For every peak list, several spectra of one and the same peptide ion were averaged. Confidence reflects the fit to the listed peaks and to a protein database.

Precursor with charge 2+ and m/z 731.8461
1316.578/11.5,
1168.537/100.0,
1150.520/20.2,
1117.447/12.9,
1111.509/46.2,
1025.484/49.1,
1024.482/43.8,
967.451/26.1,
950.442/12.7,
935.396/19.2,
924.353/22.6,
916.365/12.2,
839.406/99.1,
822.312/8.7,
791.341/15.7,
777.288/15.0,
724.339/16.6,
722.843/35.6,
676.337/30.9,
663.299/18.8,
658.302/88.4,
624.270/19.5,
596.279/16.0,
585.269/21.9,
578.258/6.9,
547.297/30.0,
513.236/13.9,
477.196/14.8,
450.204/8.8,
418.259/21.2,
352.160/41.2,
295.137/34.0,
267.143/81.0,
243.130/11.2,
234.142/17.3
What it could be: {"FFGSGQYEEALSK": 0.99}
Modifications: none | Monoisotopic mass: 1461.6776 Da | Intensity explained: 80%
Labelled peaks: 234.142 [y2], 267.143 [a2], 295.137 [b2], 352.160 [b3], 418.259 [y4], 547.297 [y5], 596.279 [a6], 624.270 [b6], 658.302 [y12(2+)], 676.337 [y6], 722.843 [p-H2O(2+)], 839.406 [y7], 916.365 [b8], 950.442 [y8-NH3], 967.451 [y8], 1024.482 [y9], 1025.484 [y9 iso1], 1111.509 [y10], 1150.520 [y11-H2O], 1168.537 [y11], 1316.578 [b12]

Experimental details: Source species: Zea mays. Acquired with CID fragmentation.